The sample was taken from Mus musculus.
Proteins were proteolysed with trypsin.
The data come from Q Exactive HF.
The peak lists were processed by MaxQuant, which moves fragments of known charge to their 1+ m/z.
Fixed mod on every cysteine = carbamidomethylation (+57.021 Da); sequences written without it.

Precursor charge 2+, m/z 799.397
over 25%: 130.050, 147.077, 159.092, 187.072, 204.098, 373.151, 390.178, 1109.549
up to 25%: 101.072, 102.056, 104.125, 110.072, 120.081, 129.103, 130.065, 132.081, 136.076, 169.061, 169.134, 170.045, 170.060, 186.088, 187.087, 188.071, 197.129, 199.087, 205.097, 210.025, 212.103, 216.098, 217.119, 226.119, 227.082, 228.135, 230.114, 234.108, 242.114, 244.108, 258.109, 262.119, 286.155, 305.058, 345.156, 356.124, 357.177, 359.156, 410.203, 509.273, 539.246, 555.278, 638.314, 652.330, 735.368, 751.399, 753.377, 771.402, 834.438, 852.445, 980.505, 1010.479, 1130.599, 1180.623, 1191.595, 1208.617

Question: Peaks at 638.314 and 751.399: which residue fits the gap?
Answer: Observed difference: 113.085. Matching residue: leucine or isoleucine (L/I). Residue mass: 113.084.

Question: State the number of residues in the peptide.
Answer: 14 residues long.

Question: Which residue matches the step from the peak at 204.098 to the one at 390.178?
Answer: The gap equals 186.080 and corresponds to tryptophan (W), which has a residue mass of 186.079.

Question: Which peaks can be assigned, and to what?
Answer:
y1: 147.077
y2: 204.098
y3: 390.178
b2: 197.129
b5: 509.273
b6: 638.314
b7: 751.399
b8: 852.445
b9: 980.505
b10: 1109.549
b11: 1208.617
y1-NH3: 130.050
y2-H2O: 186.088
y2-NH3: 187.072
y3-NH3: 373.151
b8-H2O: 834.438
b11-NH3: 1191.595
a2: 169.134
a11: 1180.623
internal TQ-H2O: 212.103
internal SQ: 216.098
internal TQ: 230.114
internal WG: 244.108
internal QE: 258.109
internal VW: 286.155
internal QEV: 357.177
internal TQE: 359.156
internal PPSQ: 410.203
internal PPSQE: 539.246
internal PSQEL: 555.278
internal PPSQEL: 652.330
immonium Q: 101.072
immonium E: 102.056
immonium W: 159.092

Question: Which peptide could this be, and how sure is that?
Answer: VPPSQELTQEVWGQ
Assignment confidence: 0.99
Other candidates: none